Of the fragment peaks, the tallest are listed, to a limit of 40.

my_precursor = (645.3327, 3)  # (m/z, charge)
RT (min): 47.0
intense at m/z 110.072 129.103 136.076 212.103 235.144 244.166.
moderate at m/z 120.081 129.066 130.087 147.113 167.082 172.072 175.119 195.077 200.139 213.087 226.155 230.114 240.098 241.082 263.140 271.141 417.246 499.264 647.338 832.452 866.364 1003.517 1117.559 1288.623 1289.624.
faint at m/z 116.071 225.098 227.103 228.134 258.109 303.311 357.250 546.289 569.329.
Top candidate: VYVGNLGNNGNK(cam)TELER
ID confidence: probable
Runners-up: none
Mods: carbamidomethylation on K12
Intensity explained: 42%
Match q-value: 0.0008
From protein: Serine/arginine-rich splicing factor 3 (Srsf3, P84104)
Residues: 12-28
Observed mass: 1932.976 Da
Ion assignments: 136.076 imm(Y) | 235.144 a2 | 175.119 y1 | 263.140 b2 | 647.338 y5 | 417.246 y3 | 1003.517 y8 | 271.141 internal VGN | 1289.624 y11 iso1 | 1117.559 y9 | 832.452 y6 | 1288.623 y11 | 546.289 y4

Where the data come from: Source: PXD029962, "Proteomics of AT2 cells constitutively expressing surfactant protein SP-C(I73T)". The analysed material came from Mus musculus. AT2 cells isolated, proteins extracted by MPLEx, reduced, alkylated, trypsin digested, C18 desalted; nanoLC (70 cm C18) on Q Exactive HF-X, data-dependent HCD, label-free. Conditions of this sample: strain: C57BL/6J; material: isolated lung alveolar type 2 cells; genotype: Sftpc I73T knock-in (I73T/CreERT). Digest: trypsin. Ion dissociation was performed by HCD.